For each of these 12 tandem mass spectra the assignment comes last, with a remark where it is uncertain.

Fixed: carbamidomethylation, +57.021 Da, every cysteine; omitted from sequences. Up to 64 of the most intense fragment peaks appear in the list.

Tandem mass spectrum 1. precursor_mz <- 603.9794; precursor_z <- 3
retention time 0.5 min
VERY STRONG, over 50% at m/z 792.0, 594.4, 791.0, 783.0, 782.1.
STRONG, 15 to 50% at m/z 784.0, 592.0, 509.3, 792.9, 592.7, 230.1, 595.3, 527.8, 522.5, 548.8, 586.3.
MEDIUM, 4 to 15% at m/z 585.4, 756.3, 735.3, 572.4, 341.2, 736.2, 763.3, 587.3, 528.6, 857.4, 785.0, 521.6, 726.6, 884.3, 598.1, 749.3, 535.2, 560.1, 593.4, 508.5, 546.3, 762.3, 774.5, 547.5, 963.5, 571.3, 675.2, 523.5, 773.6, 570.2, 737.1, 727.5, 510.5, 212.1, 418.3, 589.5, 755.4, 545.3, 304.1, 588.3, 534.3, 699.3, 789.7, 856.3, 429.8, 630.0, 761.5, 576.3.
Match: not identified

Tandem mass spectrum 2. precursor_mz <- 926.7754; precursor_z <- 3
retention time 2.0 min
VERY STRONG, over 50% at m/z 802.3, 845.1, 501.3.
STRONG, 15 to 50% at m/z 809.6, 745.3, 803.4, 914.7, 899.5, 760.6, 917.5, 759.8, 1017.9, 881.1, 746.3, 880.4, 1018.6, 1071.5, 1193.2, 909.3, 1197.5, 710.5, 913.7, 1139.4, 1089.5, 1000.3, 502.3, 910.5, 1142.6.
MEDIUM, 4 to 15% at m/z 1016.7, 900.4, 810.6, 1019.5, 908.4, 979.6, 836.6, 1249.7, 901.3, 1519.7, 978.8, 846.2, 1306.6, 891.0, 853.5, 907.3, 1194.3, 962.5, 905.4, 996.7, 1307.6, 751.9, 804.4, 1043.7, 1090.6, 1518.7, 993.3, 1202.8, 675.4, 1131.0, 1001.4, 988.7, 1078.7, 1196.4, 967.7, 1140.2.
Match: no peptide assigned

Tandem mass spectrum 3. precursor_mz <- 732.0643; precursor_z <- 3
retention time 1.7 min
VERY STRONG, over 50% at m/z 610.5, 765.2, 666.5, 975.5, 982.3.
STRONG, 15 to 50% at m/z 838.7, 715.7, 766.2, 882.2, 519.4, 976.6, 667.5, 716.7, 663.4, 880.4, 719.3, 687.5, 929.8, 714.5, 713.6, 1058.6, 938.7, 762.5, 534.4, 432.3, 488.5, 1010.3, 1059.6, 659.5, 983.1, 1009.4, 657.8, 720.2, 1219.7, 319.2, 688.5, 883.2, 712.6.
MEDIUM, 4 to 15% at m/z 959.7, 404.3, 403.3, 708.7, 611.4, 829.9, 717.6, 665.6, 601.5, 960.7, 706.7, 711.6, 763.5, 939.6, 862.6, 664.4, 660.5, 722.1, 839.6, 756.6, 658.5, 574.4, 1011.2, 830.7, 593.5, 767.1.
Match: no peptide assigned

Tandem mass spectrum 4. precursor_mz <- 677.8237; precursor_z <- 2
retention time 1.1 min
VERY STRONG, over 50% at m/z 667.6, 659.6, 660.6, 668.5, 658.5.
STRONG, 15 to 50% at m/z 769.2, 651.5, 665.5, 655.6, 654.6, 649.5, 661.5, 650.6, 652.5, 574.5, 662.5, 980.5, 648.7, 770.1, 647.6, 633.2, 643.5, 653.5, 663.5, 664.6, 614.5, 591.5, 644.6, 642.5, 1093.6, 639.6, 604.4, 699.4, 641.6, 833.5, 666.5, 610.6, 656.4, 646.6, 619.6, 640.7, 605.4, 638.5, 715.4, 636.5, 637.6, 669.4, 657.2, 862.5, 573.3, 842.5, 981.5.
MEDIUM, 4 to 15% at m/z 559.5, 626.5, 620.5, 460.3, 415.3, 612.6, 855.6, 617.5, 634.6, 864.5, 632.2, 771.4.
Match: TCIFCQIVEGK
ID confidence: low
Fragment assignments:
  980.5 y8
  1093.6 y9
  833.5 y7
  981.5 y8 M+1

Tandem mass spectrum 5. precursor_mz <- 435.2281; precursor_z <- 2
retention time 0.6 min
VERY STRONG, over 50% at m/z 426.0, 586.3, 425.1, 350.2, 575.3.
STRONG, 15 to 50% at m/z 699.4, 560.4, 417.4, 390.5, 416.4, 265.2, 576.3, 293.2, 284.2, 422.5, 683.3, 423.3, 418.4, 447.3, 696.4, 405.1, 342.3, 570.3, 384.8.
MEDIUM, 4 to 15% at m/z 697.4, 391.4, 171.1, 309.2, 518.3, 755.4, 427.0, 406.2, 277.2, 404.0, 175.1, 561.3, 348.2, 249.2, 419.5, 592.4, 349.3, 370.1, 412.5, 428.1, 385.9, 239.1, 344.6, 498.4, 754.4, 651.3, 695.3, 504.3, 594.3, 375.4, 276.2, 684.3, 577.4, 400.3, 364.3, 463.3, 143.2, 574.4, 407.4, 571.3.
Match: GLIYM(ox)TR
ID confidence: high
Monoisotopic mass: 868.4477 Da; Bonds covered: 5 of 6
Fragment assignments:
  426.0 p-H2O++
  586.3 y4
  350.2 y5++
  699.4 y5
  284.2 b3
  447.3 b4
  171.1 b2
  175.1 y1
  695.3 b6
  594.3 b5
  276.2 y2
  143.2 a2

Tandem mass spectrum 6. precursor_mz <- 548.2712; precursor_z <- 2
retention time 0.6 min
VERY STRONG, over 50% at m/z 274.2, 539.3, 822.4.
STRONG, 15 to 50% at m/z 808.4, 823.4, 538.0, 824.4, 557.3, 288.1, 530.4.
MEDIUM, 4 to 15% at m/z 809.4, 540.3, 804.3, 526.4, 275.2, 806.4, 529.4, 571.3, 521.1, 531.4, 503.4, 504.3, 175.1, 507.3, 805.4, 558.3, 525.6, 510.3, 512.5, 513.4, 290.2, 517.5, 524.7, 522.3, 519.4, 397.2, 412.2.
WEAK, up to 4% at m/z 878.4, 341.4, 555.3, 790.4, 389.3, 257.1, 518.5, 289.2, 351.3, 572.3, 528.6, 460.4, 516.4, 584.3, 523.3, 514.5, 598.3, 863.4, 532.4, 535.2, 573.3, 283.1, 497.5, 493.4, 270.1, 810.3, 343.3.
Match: no peptide assigned

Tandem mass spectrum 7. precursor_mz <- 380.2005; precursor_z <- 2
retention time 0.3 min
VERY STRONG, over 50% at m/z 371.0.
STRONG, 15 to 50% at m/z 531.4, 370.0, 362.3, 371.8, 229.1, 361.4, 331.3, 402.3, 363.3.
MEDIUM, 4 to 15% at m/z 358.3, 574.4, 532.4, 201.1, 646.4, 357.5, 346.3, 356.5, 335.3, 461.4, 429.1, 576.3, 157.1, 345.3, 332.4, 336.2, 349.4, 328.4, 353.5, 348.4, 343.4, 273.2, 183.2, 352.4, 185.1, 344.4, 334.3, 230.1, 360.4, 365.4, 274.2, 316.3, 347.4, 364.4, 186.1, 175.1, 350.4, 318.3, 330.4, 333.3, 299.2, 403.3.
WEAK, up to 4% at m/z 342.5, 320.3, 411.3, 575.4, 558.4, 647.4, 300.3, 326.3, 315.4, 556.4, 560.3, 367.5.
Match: LDEAGVR
ID confidence: high
Monoisotopic mass: 758.3923 Da; Bonds covered: 6 of 6
Fragment assignments:
  371.0 p-H2O++
  531.4 y5
  229.1 b2
  331.3 y3
  402.3 y4
  358.3 b3
  532.4 y5 M+1
  201.1 a2
  646.4 y6
  429.1 b4
  274.2 y2
  175.1 y1
  403.3 y4 M+1
  411.3 b4-H2O
  647.4 y6 M+1

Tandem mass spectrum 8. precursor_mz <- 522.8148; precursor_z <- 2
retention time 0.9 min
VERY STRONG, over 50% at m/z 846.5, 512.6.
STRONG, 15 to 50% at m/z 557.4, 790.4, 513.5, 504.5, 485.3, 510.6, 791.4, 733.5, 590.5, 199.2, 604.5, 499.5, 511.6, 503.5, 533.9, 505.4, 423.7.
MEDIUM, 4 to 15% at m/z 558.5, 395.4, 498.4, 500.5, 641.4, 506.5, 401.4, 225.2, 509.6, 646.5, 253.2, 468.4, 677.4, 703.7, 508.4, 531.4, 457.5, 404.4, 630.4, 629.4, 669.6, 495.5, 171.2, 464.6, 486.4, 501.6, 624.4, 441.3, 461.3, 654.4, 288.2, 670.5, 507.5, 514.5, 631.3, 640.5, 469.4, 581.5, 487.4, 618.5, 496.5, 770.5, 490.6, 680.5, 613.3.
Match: VVLESLGSIK
ID confidence: moderate
Fragment assignments:
  846.5 y8
  733.5 y7
  199.2 b2
  604.5 y6
  641.4 b6
  404.4 y4
  171.2 a2
  624.4 b6-NH3
  441.3 b4
  680.5 b7-H2O

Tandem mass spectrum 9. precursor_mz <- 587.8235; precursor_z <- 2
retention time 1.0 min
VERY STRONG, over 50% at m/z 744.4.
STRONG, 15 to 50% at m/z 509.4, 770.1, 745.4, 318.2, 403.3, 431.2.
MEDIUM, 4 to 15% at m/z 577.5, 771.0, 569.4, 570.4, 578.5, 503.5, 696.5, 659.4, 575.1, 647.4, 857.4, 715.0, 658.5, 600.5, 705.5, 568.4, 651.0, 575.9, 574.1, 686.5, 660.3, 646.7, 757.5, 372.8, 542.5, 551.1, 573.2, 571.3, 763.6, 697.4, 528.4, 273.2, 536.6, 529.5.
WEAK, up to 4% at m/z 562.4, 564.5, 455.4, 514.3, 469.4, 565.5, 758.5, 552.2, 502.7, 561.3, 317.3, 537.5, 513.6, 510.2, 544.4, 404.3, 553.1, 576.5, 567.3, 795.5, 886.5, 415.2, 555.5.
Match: LGFLPGDLSQK
ID confidence: low
Fragment assignments:
  744.4 y7
  745.4 y7 M+1
  318.2 b3
  403.3 a4
  431.2 b4
  647.4 y6
  857.4 y8
  528.4 b5
  567.3 b6-H2O
  795.5 b8-H2O

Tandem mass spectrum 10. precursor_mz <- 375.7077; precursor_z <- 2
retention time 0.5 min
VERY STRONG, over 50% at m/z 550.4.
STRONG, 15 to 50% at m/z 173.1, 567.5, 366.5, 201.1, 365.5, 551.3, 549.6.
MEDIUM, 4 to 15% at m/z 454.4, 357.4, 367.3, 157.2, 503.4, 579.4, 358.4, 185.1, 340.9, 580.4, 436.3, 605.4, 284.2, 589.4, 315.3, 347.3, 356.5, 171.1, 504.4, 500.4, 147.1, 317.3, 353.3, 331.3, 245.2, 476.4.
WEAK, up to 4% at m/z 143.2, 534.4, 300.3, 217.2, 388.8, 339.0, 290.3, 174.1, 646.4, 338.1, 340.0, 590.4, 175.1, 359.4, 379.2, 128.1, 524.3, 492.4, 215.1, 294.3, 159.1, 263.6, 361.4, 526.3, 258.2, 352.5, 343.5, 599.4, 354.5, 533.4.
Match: SINAAFK
ID confidence: low
Fragment assignments:
  550.4 y5
  173.1 a2
  366.5 p-H2O++
  201.1 b2
  551.3 y5 M+1
  436.3 y4
  315.3 b3
  347.3 y3-H2O
  147.1 y1
  646.4 y6-NH3
  294.3 y2
  533.4 y5-NH3

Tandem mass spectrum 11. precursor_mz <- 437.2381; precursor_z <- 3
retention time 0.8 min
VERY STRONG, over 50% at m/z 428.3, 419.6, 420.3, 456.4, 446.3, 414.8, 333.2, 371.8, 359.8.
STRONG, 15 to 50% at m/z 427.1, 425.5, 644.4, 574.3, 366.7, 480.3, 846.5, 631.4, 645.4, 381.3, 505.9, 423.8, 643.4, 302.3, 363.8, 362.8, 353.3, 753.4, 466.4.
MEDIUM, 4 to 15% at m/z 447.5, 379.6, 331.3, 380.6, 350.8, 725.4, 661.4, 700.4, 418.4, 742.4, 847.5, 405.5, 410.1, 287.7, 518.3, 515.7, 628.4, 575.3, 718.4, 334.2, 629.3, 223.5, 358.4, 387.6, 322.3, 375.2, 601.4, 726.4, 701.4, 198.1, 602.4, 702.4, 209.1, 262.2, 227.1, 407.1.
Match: unassigned

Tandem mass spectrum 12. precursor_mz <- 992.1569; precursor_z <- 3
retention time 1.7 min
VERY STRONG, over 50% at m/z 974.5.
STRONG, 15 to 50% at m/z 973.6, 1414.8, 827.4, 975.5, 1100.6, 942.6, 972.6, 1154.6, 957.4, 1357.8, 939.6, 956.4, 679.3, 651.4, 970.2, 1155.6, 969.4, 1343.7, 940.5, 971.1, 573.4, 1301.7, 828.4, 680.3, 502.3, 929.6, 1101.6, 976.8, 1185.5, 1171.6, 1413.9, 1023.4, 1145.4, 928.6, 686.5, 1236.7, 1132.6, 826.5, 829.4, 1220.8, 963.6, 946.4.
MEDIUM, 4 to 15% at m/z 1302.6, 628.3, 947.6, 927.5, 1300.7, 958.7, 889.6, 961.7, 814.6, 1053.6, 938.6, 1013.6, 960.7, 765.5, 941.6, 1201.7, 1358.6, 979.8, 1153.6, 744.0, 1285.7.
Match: no confident match

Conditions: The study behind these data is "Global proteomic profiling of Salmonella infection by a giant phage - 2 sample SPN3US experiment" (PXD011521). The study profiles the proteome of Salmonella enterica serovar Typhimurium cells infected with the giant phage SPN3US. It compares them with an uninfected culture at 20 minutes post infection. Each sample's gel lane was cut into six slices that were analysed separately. Protein cleavage by trypsin. Measured on LTQ Orbitrap Velos. Fragment m/z values are accurate only to about 0.5.